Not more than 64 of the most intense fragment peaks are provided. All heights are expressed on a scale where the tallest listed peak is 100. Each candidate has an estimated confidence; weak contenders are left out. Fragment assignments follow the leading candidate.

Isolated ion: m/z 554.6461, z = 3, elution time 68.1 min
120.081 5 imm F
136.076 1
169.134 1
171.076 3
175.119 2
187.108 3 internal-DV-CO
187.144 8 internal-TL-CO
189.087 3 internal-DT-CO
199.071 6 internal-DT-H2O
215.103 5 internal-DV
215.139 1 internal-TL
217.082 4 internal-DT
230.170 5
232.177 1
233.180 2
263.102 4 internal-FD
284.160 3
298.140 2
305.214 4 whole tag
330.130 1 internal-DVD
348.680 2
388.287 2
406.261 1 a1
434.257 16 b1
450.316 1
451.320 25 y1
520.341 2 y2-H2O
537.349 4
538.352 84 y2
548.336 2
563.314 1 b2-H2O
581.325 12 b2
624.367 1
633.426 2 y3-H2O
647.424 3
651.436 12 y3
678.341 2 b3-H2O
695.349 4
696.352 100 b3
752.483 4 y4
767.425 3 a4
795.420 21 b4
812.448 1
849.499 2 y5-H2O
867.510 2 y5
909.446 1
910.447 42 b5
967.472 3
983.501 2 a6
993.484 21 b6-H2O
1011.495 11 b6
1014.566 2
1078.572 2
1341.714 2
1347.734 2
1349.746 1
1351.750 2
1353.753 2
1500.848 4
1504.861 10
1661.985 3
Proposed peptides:
1. (+304.21)-EFDVDTLSK(+304.21) [firm]
Mods: a TMTpro tag on the N-terminus and a TMTpro tag on K9 | Calculated monoisotopic mass: 1660.9169 Da | Precursor mass error: -0.3 ppm | Share of listed intensity explained: 85% | Bond coverage: 8 of 8 | Neutral mass: 1660.916 Da

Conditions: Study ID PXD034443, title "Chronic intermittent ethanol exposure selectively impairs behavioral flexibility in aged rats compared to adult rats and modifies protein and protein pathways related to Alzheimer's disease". Organism: Rattus norvegicus. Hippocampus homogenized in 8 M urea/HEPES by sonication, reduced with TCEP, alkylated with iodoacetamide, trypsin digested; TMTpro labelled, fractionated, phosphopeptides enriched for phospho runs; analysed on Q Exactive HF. The sample: material: hippocampus; time: young adult (8 weeks old at start); tmt mix: ethanol gavage and water gavage rats; fraction: 21. The digestion used trypsin. The instrument was Q Exactive HF.